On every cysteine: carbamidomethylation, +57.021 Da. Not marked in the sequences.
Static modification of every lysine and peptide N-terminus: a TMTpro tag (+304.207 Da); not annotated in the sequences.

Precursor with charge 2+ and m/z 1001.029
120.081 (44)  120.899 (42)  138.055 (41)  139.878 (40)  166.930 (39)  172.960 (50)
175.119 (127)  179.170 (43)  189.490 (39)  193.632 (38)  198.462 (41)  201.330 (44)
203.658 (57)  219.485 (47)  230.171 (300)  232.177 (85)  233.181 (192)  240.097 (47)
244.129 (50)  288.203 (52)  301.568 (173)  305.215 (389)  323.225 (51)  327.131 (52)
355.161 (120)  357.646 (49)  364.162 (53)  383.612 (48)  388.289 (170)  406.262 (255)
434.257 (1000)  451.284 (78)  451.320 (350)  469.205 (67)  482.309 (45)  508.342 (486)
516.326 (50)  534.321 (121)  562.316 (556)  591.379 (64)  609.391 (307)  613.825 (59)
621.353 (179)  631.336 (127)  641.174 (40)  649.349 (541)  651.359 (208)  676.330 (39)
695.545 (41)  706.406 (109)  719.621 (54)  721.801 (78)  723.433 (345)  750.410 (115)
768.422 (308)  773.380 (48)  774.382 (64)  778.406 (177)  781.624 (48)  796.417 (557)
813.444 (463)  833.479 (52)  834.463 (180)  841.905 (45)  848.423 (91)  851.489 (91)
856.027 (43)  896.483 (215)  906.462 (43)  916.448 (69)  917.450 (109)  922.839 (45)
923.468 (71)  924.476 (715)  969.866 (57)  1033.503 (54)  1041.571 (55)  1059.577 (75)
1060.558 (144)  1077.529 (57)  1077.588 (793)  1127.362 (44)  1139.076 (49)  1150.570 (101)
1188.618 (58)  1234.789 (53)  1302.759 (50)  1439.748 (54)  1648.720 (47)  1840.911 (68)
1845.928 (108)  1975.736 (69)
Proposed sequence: EQSFQPEQNTGK, probability 99%
PTMs: only the fixed ones | Share of listed intensity explained: 65% | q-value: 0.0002 | Order not fixed by the main ion series: P6-E7
Peak identities: 434.257 = b(1) | 1077.588 = y(7) | 924.476 = b(5) | 796.417 = b(4) | 562.316 = b(2) | 649.349 = b(3) | 508.342 = y(2) | 305.215 = tag ion | 451.320 = y(1) | 723.433 = y(4) | 768.422 = a(4) | 609.391 = y(3) | 406.262 = a(1) | 896.483 = a(5) | 834.463 = y(5)-NH3 | 621.353 = a(3) | 778.406 = b(4)-H2O | 1060.558 = y(7)-NH3 | 631.336 = b(3)-H2O | 534.321 = a(2) | 355.161 = internal QPE | 706.406 = y(4)-NH3 | 1150.570 = b(7) | 851.489 = y(5) | 1059.577 = y(7)-H2O | 469.205 = internal PEQN | 591.379 = y(3)-H2O | 1188.618 = y(8)-NH3 | 1439.748 = y(10) | 833.479 = y(5)-H2O | 120.081 = Imm-F | 906.462 = b(5)-H2O

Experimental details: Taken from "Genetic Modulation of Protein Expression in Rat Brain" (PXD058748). Taxon: Rattus norvegicus. Sample conditions: material: whole brain. The digest was prepared with trypsin. Spectra were acquired by HCD fragmentation; the instrument was Orbitrap Fusion.